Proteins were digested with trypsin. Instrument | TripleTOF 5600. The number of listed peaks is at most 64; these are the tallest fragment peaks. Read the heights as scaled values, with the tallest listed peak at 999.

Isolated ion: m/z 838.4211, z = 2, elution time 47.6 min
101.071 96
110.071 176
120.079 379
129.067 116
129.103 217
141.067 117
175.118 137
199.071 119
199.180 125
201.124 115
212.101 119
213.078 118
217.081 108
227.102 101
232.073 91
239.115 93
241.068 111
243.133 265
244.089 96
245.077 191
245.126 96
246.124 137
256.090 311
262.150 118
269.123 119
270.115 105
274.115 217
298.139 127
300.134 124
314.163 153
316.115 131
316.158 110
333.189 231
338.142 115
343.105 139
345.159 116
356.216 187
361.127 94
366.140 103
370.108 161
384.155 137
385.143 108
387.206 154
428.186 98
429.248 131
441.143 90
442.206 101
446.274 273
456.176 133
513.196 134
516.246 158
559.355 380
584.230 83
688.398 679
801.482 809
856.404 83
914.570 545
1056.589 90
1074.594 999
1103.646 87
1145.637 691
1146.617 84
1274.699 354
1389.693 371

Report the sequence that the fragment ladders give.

The precursor ion at m/z 838.4211 carries charge 2+, so its neutral mass is 1674.828 Da.

y ions, from the C-terminus, starting at water plus a proton (19.018):
y1 175.118: +156.100 = R
y2 262.150: +87.032 = S
y3 333.189: +71.039 = A
y4 446.274: +113.085 = L/I
y5 559.355: +113.081 = L/I
y6 688.398: +129.043 = E
y7 801.482: +113.084 = L/I
y8 914.570: +113.088 = L/I
y9 1074.594: +160.024 = C(+57.02)
y10 1145.637: +71.043 = A
y11 1274.699: +129.062 = E
How far from the last y ion to MH+? 401.14 = residues left unassigned

What the steps support is [gap 401.14]EAC[Carbamidomethyl]LLELLASR; they leave the rest open. Each L may be isoleucine.

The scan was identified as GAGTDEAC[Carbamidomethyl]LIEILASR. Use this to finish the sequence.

The gap of 401.14 is GAGTD, calculated 401.155.
Its calculated mass is 1674.825 Da, and the precursor gives 1674.828.

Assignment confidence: 99%
Labelled peaks:
1074.594 → y9
801.482 → y7
1145.637 → y10
688.398 → y6
914.570 → y8
559.355 → y5
1389.693 → y12
1274.699 → y11
446.274 → y4
243.133 → int(IE)
333.189 → y3
245.077 → int(DE)
356.216 → int(LIE)
516.246 → int(C[Carbamidomethyl]LIE)
387.206 → int(C[Carbamidomethyl]LI)
384.155 → b5-H2O
175.118 → y1
513.196 → b6-H2O
316.115 → int(DEA)
429.248 → y4-NH3
199.071 → int(TD-H2O)
269.123 → b4-H2O
262.150 → y2
345.159 → int(AC[Carbamidomethyl]L)
129.067 → b2
316.158 → y3-NH3
217.081 → int(TD)
101.071 → a2
245.126 → y2-NH3
232.073 → int(AC[Carbamidomethyl])
1056.589 → y9-H2O
584.230 → b7-H2O